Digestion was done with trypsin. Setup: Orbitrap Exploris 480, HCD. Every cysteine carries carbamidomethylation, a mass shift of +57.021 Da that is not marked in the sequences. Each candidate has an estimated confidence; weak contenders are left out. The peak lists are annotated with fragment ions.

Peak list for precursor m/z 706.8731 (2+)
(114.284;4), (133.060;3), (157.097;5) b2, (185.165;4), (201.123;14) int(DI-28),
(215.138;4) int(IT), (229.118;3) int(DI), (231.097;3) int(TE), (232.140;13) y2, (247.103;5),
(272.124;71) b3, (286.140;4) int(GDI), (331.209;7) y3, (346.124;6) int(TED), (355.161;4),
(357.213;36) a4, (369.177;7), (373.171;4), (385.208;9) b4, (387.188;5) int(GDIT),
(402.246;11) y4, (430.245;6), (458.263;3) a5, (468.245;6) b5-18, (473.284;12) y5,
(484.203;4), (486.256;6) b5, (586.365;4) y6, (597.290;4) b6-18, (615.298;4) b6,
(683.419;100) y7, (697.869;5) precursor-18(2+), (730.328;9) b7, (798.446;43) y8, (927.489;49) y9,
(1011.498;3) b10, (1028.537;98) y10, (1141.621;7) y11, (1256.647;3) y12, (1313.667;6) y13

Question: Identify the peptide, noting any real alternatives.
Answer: VGDITEDPIAAVGR (99%)

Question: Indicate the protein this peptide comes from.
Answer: DUF4988 domain-containing protein (DWX27_08200, A0A412P9Z9, Bacteroides intestinalis), residues 468 to 481; the same sequence is also encoded elsewhere (other genes: 3).

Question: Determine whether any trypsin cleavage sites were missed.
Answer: The peptide contains none.